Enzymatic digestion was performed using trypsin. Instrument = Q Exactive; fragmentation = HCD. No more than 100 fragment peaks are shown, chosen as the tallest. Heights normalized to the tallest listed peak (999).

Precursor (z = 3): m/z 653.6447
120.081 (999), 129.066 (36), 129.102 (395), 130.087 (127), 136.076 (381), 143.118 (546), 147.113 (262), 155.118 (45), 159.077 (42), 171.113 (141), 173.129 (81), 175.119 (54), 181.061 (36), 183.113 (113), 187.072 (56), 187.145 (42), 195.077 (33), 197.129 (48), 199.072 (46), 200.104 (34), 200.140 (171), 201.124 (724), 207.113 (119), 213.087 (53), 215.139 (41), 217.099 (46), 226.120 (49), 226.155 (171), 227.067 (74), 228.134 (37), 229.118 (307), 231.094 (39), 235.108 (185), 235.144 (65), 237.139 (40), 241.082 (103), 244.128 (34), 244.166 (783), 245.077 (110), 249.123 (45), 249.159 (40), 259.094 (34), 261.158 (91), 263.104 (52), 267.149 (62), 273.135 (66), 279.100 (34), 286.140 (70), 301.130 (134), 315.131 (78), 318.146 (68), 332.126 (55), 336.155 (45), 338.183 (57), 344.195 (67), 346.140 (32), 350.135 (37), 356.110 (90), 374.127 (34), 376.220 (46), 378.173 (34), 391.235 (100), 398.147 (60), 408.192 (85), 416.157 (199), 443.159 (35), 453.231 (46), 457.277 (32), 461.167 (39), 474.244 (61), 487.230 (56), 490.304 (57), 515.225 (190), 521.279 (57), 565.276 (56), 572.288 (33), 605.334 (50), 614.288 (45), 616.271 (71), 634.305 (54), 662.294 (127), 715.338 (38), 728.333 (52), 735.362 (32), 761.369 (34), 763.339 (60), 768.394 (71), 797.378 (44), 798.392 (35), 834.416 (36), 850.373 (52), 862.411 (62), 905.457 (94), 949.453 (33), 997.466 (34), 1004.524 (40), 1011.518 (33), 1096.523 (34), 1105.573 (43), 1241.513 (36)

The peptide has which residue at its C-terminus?
Lysine, written K.

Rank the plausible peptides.
VEEDFSFTVHYDVFPK
Probability correct: 99%

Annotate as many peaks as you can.
imm(F): 120.081
y_2: 244.166
a_2: 201.124
y_1-H2O: 129.102
imm(Y): 136.076
b_2: 229.118
y_1: 147.113
int(HYD): 416.157
int(VHYD): 515.225
int(FS): 235.108
y_2-H2O: 226.155
int(HY): 301.130
y_1-NH3: 130.087
int(FS-CO): 207.113
int(ED): 245.077
int(EE-H2O): 241.082
y_3: 391.235
y_7: 905.457
int(ED-H2O): 227.067
y_6: 768.394
int(SFT-H2O): 318.146
int(VFP): 344.195
int(HY-CO): 273.135
int(TVH): 338.183
y_4: 490.304
int(DFS-H2O): 332.126
int(DF): 263.104
y_5: 605.334
y_7²⁺: 453.231
int(FS-H2O): 217.099
int(FT): 249.123
int(SFT): 336.155
y_9: 1105.573
y_8: 1004.524
int(DFS): 350.135
int(YD): 279.100
int(EE): 259.094
y_12-NH3²⁺: 735.362